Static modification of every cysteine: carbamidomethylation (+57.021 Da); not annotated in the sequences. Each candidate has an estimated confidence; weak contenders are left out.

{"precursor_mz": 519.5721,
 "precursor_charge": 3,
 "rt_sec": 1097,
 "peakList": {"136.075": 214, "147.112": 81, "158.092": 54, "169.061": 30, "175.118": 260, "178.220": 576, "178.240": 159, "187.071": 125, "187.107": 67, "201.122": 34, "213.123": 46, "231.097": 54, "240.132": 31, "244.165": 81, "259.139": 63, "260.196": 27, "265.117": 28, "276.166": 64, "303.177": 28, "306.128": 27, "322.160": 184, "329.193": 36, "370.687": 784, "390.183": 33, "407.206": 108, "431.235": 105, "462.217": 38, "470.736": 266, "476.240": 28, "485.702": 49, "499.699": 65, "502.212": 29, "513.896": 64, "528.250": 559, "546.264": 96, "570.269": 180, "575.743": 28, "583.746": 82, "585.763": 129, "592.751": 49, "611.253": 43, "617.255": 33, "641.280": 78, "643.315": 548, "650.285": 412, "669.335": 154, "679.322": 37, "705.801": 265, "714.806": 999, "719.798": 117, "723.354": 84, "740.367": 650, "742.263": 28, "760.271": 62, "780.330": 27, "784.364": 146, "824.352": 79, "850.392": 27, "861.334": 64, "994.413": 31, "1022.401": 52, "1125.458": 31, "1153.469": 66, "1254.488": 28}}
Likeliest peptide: KEEDDRDVYMTR
How sure: very strong, 99%
Molecular formula: C63H101N19O25S; Monoisotopic mass: 1555.6937 Da; Error: +0.5 ppm; Share of listed intensity explained: 45%; Backbone bonds with an ion: 11 of 11; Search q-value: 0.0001; Observed mass: 1555.694 Da
Peaks accounted for: 136.08: Y immonium, 158.09: y_1-NH3, 175.12: y_1, 240.13: b_2-H2O, 259.14: y_2-NH3, 276.17: y_2, 390.18: y_3-NH3, 407.21: y_3, 470.74: y_7^2, 502.21: b_4, 513.90: parent-NH3^3, 528.25: y_8^2, 570.27: y_4, 585.76: y_9^2, 650.29: y_10^2, 669.34: y_5, 705.80: y_11-H2O^2, 714.81: y_11^2, 784.36: y_6
Probable co-eluting peptide: EGIPPDQQR (2+), giving 187.07: b_2, 303.18: y_2, 431.24: y_3, 546.26: y_4, 643.32: y_5, 740.37: y_6

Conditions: Taxon: Arabidopsis thaliana. Conditions of this sample: strain: Col-0; method: IP-MS, 140 min gradient, Orbitrap. The protease used was trypsin. Frag. method: HCD.